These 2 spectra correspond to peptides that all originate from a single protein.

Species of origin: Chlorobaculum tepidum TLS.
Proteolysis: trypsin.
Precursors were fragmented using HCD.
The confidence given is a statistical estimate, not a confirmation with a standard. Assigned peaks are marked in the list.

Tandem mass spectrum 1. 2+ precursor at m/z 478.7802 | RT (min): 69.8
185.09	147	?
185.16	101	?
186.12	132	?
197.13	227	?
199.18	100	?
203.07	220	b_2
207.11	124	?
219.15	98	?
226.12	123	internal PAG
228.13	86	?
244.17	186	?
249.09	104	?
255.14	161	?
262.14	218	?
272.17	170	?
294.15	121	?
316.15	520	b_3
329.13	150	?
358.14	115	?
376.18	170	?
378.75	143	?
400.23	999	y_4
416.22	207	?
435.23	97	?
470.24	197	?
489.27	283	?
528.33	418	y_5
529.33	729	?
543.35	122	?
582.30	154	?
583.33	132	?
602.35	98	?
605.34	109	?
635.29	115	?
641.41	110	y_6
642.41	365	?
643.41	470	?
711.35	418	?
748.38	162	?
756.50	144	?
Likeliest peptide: SDLIKPAGR
Confidence: 0.98

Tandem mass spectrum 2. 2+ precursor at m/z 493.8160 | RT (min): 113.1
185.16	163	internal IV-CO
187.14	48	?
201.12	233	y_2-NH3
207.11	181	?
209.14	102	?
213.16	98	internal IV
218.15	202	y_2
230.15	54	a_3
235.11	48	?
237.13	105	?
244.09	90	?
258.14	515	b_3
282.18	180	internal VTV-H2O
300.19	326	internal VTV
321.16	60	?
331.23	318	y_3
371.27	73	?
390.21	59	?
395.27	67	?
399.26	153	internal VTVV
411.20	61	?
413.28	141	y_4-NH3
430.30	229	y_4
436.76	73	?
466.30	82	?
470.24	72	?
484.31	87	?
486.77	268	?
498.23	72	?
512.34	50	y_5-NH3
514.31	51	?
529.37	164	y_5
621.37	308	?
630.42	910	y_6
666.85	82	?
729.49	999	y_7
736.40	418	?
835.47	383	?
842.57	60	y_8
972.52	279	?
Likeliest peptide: SGIVTVVLAK
Confidence: 0.99

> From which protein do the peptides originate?
Oxaloacetate decarboxylase, alpha subunit (oadA, Q8KE56).

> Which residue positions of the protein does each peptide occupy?
SDLIKPAGR (497-505), SGIVTVVLAK (603-612).

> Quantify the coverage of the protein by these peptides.
A total of 19 of 627 residues (3%).